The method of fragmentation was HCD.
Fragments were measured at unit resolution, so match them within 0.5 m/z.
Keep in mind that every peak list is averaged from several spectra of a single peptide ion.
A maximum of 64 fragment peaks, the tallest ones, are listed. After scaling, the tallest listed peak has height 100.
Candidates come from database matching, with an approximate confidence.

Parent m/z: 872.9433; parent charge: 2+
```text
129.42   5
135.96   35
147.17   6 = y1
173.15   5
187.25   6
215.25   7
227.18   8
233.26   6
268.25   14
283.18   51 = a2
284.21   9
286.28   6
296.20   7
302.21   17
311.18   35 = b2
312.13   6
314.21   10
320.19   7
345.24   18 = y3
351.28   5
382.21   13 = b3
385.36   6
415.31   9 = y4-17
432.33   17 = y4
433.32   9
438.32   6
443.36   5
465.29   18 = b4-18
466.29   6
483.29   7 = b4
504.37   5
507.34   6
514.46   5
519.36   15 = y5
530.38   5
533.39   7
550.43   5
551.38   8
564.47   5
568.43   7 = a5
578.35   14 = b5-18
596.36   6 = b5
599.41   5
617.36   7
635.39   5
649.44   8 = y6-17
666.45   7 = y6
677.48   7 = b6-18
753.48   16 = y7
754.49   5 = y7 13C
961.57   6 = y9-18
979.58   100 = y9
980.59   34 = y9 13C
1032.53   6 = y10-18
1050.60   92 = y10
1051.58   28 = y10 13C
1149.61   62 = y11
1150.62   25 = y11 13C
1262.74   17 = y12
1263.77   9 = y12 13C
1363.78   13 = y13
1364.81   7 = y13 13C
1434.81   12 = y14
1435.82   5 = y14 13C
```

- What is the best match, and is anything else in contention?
  1) YFATLVAPESFSSPTK (prob. 99%)

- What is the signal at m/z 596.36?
  The ion observed at m/z 596.36 is b5. It represents the first 5 residues (YFATL), charge 1+.

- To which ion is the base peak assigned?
  The annotation at m/z 979.58 is y9, which stands for the last 9 residues (PESFSSPTK), charge 1+.

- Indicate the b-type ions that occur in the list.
  b2, b3, b4 and b5.

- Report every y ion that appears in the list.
  y1, y3, y4, y5, y6, y7, y9, y10, y11, y12, y13 and y14.